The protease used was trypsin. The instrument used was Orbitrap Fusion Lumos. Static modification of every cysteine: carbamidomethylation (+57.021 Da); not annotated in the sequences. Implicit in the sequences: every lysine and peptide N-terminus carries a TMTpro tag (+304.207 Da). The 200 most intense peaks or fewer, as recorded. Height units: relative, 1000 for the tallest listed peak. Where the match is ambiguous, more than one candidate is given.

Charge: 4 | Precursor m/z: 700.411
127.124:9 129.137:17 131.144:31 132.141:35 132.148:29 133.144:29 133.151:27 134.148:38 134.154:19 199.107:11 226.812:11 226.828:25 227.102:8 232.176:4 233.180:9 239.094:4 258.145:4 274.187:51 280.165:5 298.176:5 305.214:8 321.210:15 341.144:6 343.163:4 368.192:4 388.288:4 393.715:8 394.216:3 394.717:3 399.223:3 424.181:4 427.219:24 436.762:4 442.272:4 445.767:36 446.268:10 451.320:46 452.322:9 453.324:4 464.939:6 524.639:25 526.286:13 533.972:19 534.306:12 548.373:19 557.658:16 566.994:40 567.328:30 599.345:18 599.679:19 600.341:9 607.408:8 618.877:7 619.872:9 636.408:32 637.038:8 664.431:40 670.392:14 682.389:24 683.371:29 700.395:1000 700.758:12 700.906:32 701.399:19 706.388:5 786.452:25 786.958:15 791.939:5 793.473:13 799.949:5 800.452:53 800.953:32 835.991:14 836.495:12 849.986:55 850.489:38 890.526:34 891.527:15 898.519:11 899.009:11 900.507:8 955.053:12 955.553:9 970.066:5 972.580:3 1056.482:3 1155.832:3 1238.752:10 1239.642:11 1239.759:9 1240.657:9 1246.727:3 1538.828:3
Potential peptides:
1) RTDKETPYVPIPEGGVK 99%
Modified residues: only the fixed ones | Chemical formula: C108[13C]21H211N25[15N]6O36 | Calculated monoisotopic mass: 2797.6160 Da | Cleavages seen: 10 of 16 | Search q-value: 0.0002 | Neutral mass: 2797.615 Da | Order not fixed by the main ion series: R1-E5, P7-Y8, G15-V16
Peak annotations: reporter ion = 127.124, reporter ion = 129.137, reporter ion = 131.144, reporter ion = 132.141, reporter ion = 132.148, reporter ion = 133.144, reporter ion = 133.151, reporter ion = 134.148, reporter ion = 134.154, internal-TP = 199.107, internal-PE = 227.102, tag ion = 305.214, internal-PEGG = 341.144, internal-EGGV = 343.163, y_6-H2O²⁺ = 436.762, y_6²⁺ = 445.767, y_6²⁺+i = 446.268, y_1 = 451.320, y_1+i = 452.322, y_1+2i = 453.324, b_8³⁺ = 533.972, b_8³⁺+i = 534.306, b_9³⁺ = 566.994, b_9³⁺+i = 567.328, b_10³⁺ = 599.345, b_10³⁺+i = 599.679, y_3 = 607.408, b_5²⁺ = 619.872, b_11³⁺ = 637.038, y_4 = 664.431, b_6²⁺ = 670.392, b_8-NH3²⁺ = 791.939, y_5 = 793.473, b_8²⁺ = 800.452, b_8²⁺+i = 800.953, b_9²⁺ = 849.986, b_9²⁺+i = 850.489, y_6 = 890.526, y_6+i = 891.527, b_10²⁺ = 898.519, b_11²⁺ = 955.053, b_11²⁺+i = 955.553